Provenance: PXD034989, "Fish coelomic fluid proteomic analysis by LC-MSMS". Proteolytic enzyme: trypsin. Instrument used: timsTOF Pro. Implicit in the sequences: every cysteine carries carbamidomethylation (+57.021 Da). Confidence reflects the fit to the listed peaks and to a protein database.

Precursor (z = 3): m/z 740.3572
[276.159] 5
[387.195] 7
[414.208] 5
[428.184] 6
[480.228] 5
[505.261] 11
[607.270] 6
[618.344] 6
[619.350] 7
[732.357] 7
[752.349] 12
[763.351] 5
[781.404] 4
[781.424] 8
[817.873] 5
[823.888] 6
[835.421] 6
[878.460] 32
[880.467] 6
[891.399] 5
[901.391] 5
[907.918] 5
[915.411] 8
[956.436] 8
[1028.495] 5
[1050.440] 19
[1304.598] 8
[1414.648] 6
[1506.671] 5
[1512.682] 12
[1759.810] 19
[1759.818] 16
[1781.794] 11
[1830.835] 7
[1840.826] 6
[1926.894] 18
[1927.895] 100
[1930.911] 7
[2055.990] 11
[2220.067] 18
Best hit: YKPANNQVECHPYLTQEK (prob. 99%)
Mods: only the fixed ones; Elemental formula: C97H147N27O31S; Calculated monoisotopic mass: 2218.0477 Da; Explained intensity: 54%; Bond coverage: 10 of 17; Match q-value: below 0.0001; Protein match: aldose reductase (akr1b1.2, A0A8C9ZQU7); Residues the ladder does not order: N5-V8, E9-H11, T15-Q16, E17-K18
Interpreted peaks:
276.159  y2
387.195  y3-NH3
505.261  y4
618.344  y5
732.357  PYLTQE internal
781.404  y6
878.460  y7
1028.495  y17++
1304.598  y10
1759.810  y14
1830.835  y15
1926.894  b16-NH3
1927.895  y16
2055.990  y17